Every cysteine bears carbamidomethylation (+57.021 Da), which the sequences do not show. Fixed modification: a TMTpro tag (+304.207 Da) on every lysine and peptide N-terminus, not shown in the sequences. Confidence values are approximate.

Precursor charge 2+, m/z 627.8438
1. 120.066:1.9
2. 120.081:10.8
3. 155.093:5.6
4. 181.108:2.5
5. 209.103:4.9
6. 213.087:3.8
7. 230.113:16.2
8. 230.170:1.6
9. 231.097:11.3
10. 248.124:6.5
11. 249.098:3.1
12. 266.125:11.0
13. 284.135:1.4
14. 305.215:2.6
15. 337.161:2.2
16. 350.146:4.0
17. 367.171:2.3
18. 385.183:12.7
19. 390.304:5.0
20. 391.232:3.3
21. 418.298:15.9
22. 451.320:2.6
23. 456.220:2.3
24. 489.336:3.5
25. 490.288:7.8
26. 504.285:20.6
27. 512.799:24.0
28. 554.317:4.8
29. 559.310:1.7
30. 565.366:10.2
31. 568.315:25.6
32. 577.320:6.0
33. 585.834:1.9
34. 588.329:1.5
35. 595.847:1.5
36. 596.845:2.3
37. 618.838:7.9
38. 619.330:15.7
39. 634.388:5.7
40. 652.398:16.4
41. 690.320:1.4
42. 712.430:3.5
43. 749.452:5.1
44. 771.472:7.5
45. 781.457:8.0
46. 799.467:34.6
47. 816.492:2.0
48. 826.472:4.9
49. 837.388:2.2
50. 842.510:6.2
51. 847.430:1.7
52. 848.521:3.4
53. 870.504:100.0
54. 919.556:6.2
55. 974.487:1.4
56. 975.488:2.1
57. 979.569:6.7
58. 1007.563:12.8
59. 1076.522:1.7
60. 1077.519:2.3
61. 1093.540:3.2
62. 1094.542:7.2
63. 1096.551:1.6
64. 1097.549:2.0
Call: IFSFAHQT
How sure: 99%
Elemental formula: C53[13C]7H88N12[15N]2O15
Calculated mass: 1253.6729 Da
Error: +0.1 ppm
Explained intensity: 76%
Bonds covered: 7 of 7
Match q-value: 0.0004
Observed mass: 1253.673 Da
Specificity: one end was not made by the enzyme
Order taken from the database: none
Explained peaks:
y1 +T: 120.066
y2 +Q: 248.124
y3 +H: 385.183
y4 +A: 456.220
y6 +SF: 690.320
y7 +F: 837.388
b1 +I: 418.298
b2 +F: 565.366
b3 +S: 652.398
b4 +F: 799.467
b5 +A: 870.504
b6 +H: 1007.563
b6²⁺: 504.285
b7²⁺ +Q: 568.315
y2-H2O: 230.113
y2-NH3: 231.097
y3-H2O: 367.171
b3-H2O: 634.388
b4-H2O: 781.457
b7-H2O²⁺: 559.310
a1: 390.304
a4: 771.472
a5: 842.510
a6: 979.569
precursor-H2O²⁺: 618.838
precursor-NH3²⁺: 619.330
int AH-CO: 181.108
int AH: 209.103
int HQ: 266.125
int AHQ: 337.161
imm(F): 120.081
cleaved tag: 305.215

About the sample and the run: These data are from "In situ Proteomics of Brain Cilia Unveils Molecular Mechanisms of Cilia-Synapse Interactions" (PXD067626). Source species: Mus musculus. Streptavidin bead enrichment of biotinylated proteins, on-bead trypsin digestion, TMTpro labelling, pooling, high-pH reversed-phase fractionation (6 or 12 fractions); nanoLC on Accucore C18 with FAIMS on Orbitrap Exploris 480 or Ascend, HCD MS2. Digestion of the proteins employed trypsin. Fragmentation type: HCD.